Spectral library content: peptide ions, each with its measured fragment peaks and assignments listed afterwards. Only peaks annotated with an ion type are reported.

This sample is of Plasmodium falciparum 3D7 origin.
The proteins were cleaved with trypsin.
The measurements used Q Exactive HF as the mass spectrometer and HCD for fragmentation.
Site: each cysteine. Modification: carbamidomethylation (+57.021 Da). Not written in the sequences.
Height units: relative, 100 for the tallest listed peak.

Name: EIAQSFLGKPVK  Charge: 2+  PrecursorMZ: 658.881
101.071[15] [imm(Q)] 102.055[8] [a1] 120.081[14] [imm(F)] 129.102[42] [y1-H2O] 130.086[17] [y1-NH3] 147.113[34] [y1] 169.133[8] [internal PV-CO] 186.123[26] [internal GK]
197.128[23] [internal PV] 198.087[5] [internal QS-H2O] 200.103[26] [internal AQ] 207.113[4] [internal SF-CO] 215.139[100] [a2] 216.098[6] [internal QS] 225.123[10] [b2-H2O] 235.109[10] [internal SF]
243.134[29] [b2] 246.181[4] [y2] 269.125[7] [internal AQS-H2O] 287.135[7] [internal AQS] 296.161[16] [b3-H2O] 299.207[9] [internal LGK] 313.186[11] [internal IAQ] 314.172[6] [b3]
325.223[6] [y3-H2O] 343.234[47] [y3] 348.192[5] [internal SFL] 382.246[4] [internal GKPV] 424.218[4] [b4-H2O] 471.328[5] [y4] 493.788[5] [y9-NH3^2] 511.253[6] [b5-H2O]
528.350[27] [y5] 537.819[5] [y10^2] 641.437[19] [y6] 649.872[4] [precursor-H2O^2] 650.368[4] [precursor-NH3^2] 788.503[21] [y7] 875.535[50] [y8] 986.572[11] [y9-NH3]
1003.597[13] [y9] 1074.628[29] [y10]
Reliability: secure, 99%